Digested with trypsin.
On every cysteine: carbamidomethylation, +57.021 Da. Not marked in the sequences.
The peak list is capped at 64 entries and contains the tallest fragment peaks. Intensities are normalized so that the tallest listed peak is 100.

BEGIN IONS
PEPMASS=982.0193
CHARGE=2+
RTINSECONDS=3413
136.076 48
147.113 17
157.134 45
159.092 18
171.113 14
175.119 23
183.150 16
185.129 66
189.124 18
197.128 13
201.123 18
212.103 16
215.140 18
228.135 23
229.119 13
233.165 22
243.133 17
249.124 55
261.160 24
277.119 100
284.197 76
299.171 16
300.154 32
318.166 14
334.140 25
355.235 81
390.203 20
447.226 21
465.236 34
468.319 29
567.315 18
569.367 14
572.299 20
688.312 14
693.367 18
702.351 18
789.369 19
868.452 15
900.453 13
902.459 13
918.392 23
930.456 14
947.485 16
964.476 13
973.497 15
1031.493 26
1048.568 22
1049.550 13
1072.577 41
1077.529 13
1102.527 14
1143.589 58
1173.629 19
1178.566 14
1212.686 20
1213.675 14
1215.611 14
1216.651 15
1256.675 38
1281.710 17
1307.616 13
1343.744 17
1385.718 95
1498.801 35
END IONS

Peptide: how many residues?
A total of 18 residues.

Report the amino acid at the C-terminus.
Leucine or isoleucine, i.e. L/I.

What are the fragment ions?
189.124: y2; 318.166: y3; 465.236: y4; 185.129: b2; 284.197: b3; 355.235: b4; 468.319: b5; 569.367: b6; 1143.589: b11; 572.299: b11^2; 1256.675: b12; 1385.718: b13; 693.367: b13^2; 1498.801: b14; 171.113: y2-H2O; 300.154: y3-H2O; 447.226: y4-H2O; 157.134: a2; 973.497: precursor-NH3^2; 197.128: internal-LT-H2O; 201.123: internal-DI-CO; 215.140: internal-LT; 229.119: internal-DI; 233.165: internal-IF-CO; 243.133: internal-IE; 249.124: internal-FE-CO; 261.160: internal-IF; 277.119: internal-FE; 334.140: internal-FEG; 390.203: internal-EIF

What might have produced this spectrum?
{"AIVALTEDSKDIEIFEGL": 0.99}

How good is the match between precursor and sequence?
+2.2 ppm, based on a calculated m/z of 982.0171.